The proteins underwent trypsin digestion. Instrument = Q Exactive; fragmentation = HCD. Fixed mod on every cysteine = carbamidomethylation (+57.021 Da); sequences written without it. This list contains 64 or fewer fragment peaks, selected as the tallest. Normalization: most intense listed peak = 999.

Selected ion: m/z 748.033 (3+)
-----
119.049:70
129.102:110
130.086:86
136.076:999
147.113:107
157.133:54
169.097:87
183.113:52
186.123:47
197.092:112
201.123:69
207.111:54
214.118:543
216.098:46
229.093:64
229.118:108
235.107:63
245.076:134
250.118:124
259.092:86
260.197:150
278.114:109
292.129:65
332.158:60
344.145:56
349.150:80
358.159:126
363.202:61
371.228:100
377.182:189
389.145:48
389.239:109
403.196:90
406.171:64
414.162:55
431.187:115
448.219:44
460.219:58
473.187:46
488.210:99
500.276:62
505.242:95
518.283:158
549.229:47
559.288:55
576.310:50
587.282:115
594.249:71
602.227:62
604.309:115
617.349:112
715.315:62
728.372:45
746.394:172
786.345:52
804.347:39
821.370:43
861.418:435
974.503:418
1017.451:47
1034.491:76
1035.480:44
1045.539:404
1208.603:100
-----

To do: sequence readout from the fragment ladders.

Neutral mass 2241.077 Da (precursor m/z 748.033, 3+).

The y-ion series, read from the C-terminus, with a start of 19.018 (water plus a proton):
y1 147.113: +128.095 = K
y2 260.197: +113.084 = L/I
y3 389.239: +129.042 = E
y4 518.283: +129.044 = E
y5 617.349: +99.066 = V
y6 746.394: +129.045 = E
y7 861.418: +115.024 = D
y8 974.503: +113.085 = L/I
y9 1045.539: +71.036 = A
y10 1208.603: +163.064 = Y
Subtract the last y ion from the whole peptide (MH+): 1033.48 = a gap, left open

b ladder, starting at 1.007 for a proton, read from the N-terminus:
b2 214.118: +213.111 = a mass that would fit G + R, or N + V
b3 377.182: +163.064 = Y
b4 448.219: +71.037 = A
b5 505.242: +57.023 = G
b6 604.309: +99.067 = V
b ion 1034.491: +430.182 = a gap, left open

Combined: [gap 213.111]YAGV[gap 430.182]YALDEVEELK. These steps give only the mass of each gap. L is written for L/I.

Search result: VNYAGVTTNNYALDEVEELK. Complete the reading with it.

VN weighs 213.111, for the gap of 213.111.
TTNN weighs 430.181, for the gap of 430.182.
The whole peptide comes to 2241.080 Da, against 2241.077 measured.

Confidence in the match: firm
Peaks accounted for: 129.102 (y(1)-H2O); 130.086 (y(1)-NH3); 136.076 (imm(Y)); 147.113 (y(1)); 183.113 (int. VT-H2O); 186.123 (a(2)); 197.092 (b(2)-NH3); 201.123 (int. VT); 207.111 (int. YA-CO); 214.118 (b(2)); 216.098 (int. TN); 229.093 (int. NN); 229.118 (int. LD); 235.107 (int. YA); 245.076 (int. DE); 250.118 (int. NY-CO); 259.092 (int. EE); 260.197 (y(2)); 278.114 (int. NY); 292.129 (int. YAG); 344.145 (int. DEV); 349.150 (int. NYA); 358.159 (int. LDE); 371.228 (y(3)-H2O); 377.182 (b(3)); 389.239 (y(3)); 406.171 (int. NYAG); 431.187 (int. TTNN); 448.219 (b(4)); 473.187 (int. DEVE); 488.210 (b(5)-NH3); 500.276 (y(4)-H2O); 505.242 (b(5)); 518.283 (y(4)); 576.310 (a(6)); 587.282 (b(6)-NH3); 604.309 (b(6)); 617.349 (y(5)); 746.394 (y(6)); 861.418 (y(7)); 974.503 (y(8)); 1034.491 (b(10)); 1045.539 (y(9)); 1208.603 (y(10))